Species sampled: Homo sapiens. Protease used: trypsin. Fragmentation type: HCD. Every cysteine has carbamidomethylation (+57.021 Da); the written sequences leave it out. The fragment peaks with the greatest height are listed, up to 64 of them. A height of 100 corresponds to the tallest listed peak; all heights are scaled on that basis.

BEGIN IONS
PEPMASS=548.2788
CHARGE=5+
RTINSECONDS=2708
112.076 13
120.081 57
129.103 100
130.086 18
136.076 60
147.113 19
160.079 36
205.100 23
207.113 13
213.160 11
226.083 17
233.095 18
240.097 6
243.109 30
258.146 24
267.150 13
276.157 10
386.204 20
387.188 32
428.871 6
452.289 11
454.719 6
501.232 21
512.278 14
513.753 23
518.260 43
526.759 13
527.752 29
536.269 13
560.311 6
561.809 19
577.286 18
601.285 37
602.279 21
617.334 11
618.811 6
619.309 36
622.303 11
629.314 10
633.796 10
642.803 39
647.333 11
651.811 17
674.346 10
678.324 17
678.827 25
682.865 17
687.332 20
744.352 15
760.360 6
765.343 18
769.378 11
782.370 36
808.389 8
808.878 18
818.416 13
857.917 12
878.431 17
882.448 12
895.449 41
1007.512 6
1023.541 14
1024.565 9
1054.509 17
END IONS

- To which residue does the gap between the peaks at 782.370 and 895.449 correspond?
  A gap of 113.079 fits leucine or isoleucine (L/I), residue mass 113.084.

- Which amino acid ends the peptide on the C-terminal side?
  Lysine, K.

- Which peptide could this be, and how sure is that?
  MTSFHRFFFTANQVKIYTNQEK
Match confidence: 99%

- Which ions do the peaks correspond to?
  129.103  y1-H2O
136.076  imm. Y
120.081  imm. F
518.260  y4
895.449  y7
642.803  b10-H2O^2+
601.285  b9^2+
782.370  y6
619.309  y5
387.188  y3-NH3
243.109  internal NQ
527.752  b8^2+
678.827  b11-H2O^2+ isotope
258.146  y2-H2O
205.100  a2
501.232  y4-NH3
602.279  y5-NH3
386.204  y3-H2O
687.332  b11^2+
561.809  y9^2+
147.113  y1
765.343  y6-NH3
233.095  b2
130.086  y1-NH3
1054.509  b8
878.431  y7-NH3
651.811  b10^2+
678.324  b11-H2O^2+
682.865  y11^2+
744.352  b12^2+
512.278  y8^2+
1023.541  y8
857.917  b14^2+
617.334  y10-NH3^2+
674.346  y11-NH3^2+
276.157  y2
808.389  b13^2+
760.360  b6

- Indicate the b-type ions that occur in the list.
  b2, b6, b8, b9, b10, b11, b12, b13 and b14.